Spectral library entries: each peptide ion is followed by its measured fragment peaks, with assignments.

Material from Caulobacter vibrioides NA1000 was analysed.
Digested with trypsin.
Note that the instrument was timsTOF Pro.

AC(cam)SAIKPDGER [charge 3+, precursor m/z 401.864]
192.994=5.2
212.105=4.6
213.087=6.5
232.072=4.7 b2
242.123=4.7
246.158=17.1
272.907=7.2
280.183=4.9
284.130=5.6
286.101=5.7
286.139=6.0
287.131=4.9 y5(2+)
294.147=5.0
298.093=5.1
301.083=4.6
314.597=5.0
315.196=5.8
318.684=13.7
325.197=6.5
326.144=4.6
328.103=7.3
340.109=5.7
342.664=6.2 y6-17(2+)
343.679=5.0
344.193=4.6
351.191=5.0
361.182=38.5 y3
365.686=4.9
374.208=6.0
377.198=5.4
384.119=4.8
392.730=6.4
394.220=12.2
419.183=4.9
426.209=5.2
462.251=6.0
476.165=4.7
476.193=5.3
476.208=22.9 y4
480.269=26.2
481.248=4.4
486.756=4.4 y9(2+)
490.228=13.9
491.223=11.6
509.298=5.1
517.266=6.8
563.309=7.2
573.263=100.0 y5
575.291=4.9
592.290=12.3
601.346=11.2
602.351=12.3
619.338=6.2
630.338=10.8
630.354=10.9
648.373=6.8
668.318=4.4
689.333=9.1
690.379=14.3
701.351=34.0 y6
749.378=12.0
804.456=29.9
814.443=20.8 y7
955.496=4.4 y9-17
P(correct): 0.99

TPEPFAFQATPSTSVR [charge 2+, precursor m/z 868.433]
328.151=2.4 b3
356.149=1.1
356.161=1.5
361.215=1.1 y3
463.234=1.4 int(PFAF)
572.270=2.5 b5
625.293=1.4 b6-18
629.832=2.4
630.327=4.6
643.308=3.4 b6
646.352=6.2 y6
647.333=2.3 y12-18(2+)
689.332=1.3 int(PEPFAF)
747.401=4.9 y7
769.387=1.4 y14(2+)
769.883=1.7 y14(2+)+i
834.412=1.1
846.429=1.5
859.424=3.2 parent-18(2+)
874.414=1.4
946.477=1.5
947.502=1.7
1073.531=1.4
1093.564=2.3 y10
1094.563=4.7
1164.603=2.7 y11
1408.719=18.0 y13
1634.846=9.0
1734.789=3.0
1735.865=100.0 parent
1739.922=2.0
P(correct): 0.99

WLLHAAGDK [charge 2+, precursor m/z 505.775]
226.098=7.5
238.153=11.8
255.149=22.2
272.174=82.0 a2
300.170=12.2 b2
304.680=10.9
314.134=7.3
319.161=8.1 y3
337.159=12.8 int(HAAG)
356.694=8.2
365.220=9.7
381.152=10.6
387.182=8.3
390.187=8.9
398.693=7.8
399.213=25.2
403.229=15.2
404.227=7.6
413.203=7.6
413.712=11.2
423.226=7.3
435.271=12.0 int(LLHA)
443.222=8.3 y5-18
450.244=8.5
452.190=20.6
461.234=55.4 y5
463.243=7.3
476.251=8.0
483.724=8.3
507.787=10.9
514.258=16.4
528.328=14.5
532.277=22.7
538.793=7.3
539.242=32.9
547.255=10.4
565.274=16.4
580.278=28.4 y6-18
584.284=7.5
591.699=9.8
592.288=7.6
593.360=12.2
594.804=7.6
598.292=100.0 y6
604.327=25.5
610.286=15.9
624.339=12.3
641.407=8.1
660.330=9.0
662.331=21.6
676.353=8.3
679.387=15.6
711.377=77.6 y7
752.424=23.4
755.440=11.8
797.412=49.3
813.481=10.9
824.468=73.9 y8
825.402=10.5
825.427=9.7
848.422=9.4
864.436=17.8 b8
993.516=88.8
995.479=8.5
P(correct): 0.99

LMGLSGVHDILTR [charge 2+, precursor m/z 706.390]
243.112=10.3
254.096=10.6
304.160=6.2
315.165=16.1 int(GLSG)
371.176=5.4
409.183=12.0 int(GVHD)
415.237=7.7 b4
458.247=9.6
469.286=2.8
474.275=15.9
484.299=8.4
499.273=15.0 y9(2+)
500.310=10.4
502.342=10.9 y4
503.280=10.6
512.315=8.2
531.262=6.8
556.316=6.8
617.376=5.2
619.372=7.1
627.308=7.7
637.346=9.1
642.289=5.7
649.846=21.4 y12(2+)
658.354=9.9 b7
697.888=14.5
754.416=31.5 y6
762.440=9.9
791.413=4.9
853.497=6.3 y7
898.494=5.2
910.433=7.6 b9
917.480=10.9
997.541=46.2 y9
1017.457=5.7
1167.646=54.2 y11
1167.668=2.2
1169.674=15.6
1411.776=100.0 parent
P(correct): 0.99